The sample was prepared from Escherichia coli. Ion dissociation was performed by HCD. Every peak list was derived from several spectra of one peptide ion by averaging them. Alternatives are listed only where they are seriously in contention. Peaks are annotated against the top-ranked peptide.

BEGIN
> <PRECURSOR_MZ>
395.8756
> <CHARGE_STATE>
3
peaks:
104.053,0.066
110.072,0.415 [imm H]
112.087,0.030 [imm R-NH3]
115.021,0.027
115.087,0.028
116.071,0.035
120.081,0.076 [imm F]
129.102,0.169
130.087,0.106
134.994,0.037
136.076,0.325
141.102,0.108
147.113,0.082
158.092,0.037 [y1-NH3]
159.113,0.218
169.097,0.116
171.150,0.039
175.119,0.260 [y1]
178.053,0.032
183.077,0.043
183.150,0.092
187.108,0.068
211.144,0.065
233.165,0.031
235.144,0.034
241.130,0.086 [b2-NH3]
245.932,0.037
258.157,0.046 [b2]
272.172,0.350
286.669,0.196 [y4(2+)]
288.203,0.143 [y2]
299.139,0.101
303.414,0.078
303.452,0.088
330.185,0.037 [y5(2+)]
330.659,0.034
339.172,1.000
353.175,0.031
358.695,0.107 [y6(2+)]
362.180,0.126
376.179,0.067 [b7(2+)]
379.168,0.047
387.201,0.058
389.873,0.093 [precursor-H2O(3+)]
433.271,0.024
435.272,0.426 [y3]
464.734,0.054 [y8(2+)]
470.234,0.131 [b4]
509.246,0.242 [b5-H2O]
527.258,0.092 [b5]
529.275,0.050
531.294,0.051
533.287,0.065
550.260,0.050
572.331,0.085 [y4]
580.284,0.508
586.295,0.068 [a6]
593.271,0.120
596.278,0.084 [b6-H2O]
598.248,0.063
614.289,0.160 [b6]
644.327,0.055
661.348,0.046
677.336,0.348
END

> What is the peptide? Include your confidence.
- TRPDGSHFIR (99%)

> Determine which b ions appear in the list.
b2, b4, b5, b6 and b7.

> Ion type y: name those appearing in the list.
y1, y2, y3, y4, y5, y6 and y8.

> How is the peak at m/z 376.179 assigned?
m/z 376.179: b7(2+), the first 7 residues (TRPDGSH), charge 2+.